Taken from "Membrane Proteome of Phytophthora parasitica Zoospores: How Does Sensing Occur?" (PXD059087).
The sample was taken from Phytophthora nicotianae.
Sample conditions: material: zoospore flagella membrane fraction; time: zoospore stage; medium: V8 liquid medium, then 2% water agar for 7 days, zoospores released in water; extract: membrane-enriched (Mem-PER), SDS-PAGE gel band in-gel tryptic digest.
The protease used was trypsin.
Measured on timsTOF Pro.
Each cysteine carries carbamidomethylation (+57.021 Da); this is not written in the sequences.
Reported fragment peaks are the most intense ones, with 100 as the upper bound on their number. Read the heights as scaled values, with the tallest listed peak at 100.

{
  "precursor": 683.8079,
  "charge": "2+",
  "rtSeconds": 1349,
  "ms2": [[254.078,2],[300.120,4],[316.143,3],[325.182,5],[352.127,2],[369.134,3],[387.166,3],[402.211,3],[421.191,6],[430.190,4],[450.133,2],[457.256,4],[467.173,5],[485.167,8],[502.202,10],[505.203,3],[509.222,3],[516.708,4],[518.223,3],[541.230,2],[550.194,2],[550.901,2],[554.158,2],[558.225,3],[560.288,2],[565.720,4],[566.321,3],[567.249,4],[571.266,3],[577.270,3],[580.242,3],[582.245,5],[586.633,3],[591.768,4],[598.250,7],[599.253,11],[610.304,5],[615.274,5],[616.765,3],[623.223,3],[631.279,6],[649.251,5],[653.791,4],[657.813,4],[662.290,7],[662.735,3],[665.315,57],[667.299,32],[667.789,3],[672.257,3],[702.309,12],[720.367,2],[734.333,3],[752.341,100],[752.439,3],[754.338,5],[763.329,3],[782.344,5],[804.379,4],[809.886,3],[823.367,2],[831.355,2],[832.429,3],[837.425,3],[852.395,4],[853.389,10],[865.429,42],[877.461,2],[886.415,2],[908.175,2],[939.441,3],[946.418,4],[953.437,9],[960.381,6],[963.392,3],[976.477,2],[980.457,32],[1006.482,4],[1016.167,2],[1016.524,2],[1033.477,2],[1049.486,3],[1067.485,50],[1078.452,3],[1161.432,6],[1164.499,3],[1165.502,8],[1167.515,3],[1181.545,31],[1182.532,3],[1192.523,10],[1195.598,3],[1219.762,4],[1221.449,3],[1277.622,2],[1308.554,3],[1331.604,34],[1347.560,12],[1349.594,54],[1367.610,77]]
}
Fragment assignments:
y3 +MDR	421.191
y5 +PF	665.315
y6 +S	752.341
y7 +I	865.429
y8 +D	980.457
y9 +S	1067.485
y10 +N	1181.545
b4	387.166
b5 +D	502.202
b6 +I	615.274
b7 +S	702.309
b9 +PF	946.418
b11 +MD	1192.523
y6-H2O	734.333
y9-H2O	1049.486
y10-NH3	1164.499
b5-NH3	485.167
b6-NH3	598.250
b8-NH3	782.344
Top candidate: ANNSDISPFMDR
Confidence: secure
Alternatives: none
Chemical formula: C56H87N17O21S
Calculated monoisotopic mass: 1365.5983 Da
Share of listed intensity explained: 44%
Backbone bonds with an ion: 8 of 11
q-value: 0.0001
Residues the ladder does not order: A1-N2, P8-F9, M10-D11